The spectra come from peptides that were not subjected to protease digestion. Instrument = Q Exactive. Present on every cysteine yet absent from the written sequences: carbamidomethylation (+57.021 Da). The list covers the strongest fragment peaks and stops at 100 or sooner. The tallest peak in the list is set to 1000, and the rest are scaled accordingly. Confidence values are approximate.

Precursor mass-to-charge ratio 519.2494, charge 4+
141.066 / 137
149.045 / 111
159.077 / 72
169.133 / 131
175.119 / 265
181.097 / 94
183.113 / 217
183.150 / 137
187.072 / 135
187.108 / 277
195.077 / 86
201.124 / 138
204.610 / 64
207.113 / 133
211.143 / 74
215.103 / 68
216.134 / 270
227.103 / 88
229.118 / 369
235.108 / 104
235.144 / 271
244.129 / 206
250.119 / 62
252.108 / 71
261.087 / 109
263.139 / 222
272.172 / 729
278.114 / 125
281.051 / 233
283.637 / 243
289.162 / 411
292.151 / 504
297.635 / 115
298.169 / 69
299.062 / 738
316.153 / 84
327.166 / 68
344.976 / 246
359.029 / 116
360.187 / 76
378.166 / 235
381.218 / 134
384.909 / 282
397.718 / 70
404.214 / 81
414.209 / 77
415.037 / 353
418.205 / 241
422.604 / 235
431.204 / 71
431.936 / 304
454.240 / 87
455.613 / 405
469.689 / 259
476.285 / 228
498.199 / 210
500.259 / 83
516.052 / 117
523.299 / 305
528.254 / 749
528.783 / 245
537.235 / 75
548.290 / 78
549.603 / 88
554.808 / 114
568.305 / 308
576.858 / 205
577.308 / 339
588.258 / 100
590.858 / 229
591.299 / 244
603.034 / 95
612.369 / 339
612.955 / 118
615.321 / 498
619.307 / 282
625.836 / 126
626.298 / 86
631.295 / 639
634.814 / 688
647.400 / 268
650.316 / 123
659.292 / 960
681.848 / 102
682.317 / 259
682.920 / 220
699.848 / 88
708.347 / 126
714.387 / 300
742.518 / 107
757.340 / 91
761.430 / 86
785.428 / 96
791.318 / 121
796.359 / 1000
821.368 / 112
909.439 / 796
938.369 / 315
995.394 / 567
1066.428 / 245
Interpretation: AARDNMFSGSKINYTENR
Confidence: high, 99%
Not ruled out: none
Mods: none
Elemental formula: C86H136N28O30S
Theoretical neutral mass: 2072.9698 Da
Backbone bonds with an ion: 11 of 17
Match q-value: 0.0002
From protein: Glucose-6-phosphate isomerase (Gpi, P06745)
Protein positions: 79-96
Taxon: Mus musculus
Measured neutral mass: 2072.968 Da
Order not shown by the fragments: A1-D4, G9-K11, Y14-T15
Fragment ions: y1 +R (175.119), y2 +N (289.162), y3 +E (418.205), y5 +YT (682.317), y6 +N (796.359), y7 +I (909.439), y10++ +GSK (591.299), y11++ +S (634.814), y12++ +F (708.347), b4 (414.209), b5 +N (528.254), b6 +M (659.292), y11-NH3++ (626.298), a5 (500.259), a6 (631.295), internal SGSK (360.187)